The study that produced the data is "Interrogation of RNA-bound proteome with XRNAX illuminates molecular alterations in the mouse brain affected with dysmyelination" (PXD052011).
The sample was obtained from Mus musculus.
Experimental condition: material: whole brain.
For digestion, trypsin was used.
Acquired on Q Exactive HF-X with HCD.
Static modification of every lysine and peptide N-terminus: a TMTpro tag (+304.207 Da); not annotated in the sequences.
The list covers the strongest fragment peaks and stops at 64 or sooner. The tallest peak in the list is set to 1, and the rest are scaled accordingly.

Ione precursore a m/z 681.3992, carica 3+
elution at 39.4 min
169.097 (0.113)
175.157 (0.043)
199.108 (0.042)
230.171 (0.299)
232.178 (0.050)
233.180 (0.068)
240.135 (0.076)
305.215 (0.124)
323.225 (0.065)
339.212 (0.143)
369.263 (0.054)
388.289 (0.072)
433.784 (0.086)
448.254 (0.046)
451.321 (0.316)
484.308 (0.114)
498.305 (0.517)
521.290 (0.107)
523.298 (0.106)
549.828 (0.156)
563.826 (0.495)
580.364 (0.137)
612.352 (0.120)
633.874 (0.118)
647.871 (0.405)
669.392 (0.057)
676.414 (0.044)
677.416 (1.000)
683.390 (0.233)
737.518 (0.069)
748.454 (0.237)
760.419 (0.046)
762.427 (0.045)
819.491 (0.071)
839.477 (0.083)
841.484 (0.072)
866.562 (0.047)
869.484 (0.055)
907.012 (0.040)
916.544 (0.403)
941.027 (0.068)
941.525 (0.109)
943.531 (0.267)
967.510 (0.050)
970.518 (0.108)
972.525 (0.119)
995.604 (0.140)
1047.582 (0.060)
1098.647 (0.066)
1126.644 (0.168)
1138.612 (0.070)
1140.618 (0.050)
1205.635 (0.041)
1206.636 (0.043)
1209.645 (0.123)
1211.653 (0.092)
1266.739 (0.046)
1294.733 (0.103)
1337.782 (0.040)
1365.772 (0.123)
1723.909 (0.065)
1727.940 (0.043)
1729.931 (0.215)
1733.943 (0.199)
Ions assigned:
| m/z | ion |
|---|---|
| 451.321 | y1+ +K |
| 580.364 | y2+ +E |
| 677.416 | y3+ +P |
| 339.212 | y3++ |
| 748.454 | y4+ +A |
| 819.491 | y5+ +A |
| 916.544 | y6+ +P |
| 1047.582 | y7+ +M |
| 737.518 | b1+ +K |
| 369.263 | b1++ |
| 866.562 | b2+ +E |
| 433.784 | b2++ |
| 995.604 | b3+ +E |
| 498.305 | b3++ |
| 1126.644 | b4+ +M |
| 563.826 | b4++ |
| 612.352 | b5++ +P |
| 1294.733 | b6+ +A |
| 647.871 | b6++ |
| 1365.772 | b7+ +A |
| 683.390 | b7++ |
| 1098.647 | a4+ |
| 1266.739 | a6+ |
| 1337.782 | a7+ |
| 169.097 | internal PA |
| 240.135 | internal PAA |
| 305.215 | intact tag |
Putative peptide: KEEMPAAPEK - almost certain, 99%
Error: +2.8 ppm
Bond coverage: 9 of 9
Taxon: Mus musculus
Order not shown by the fragments: none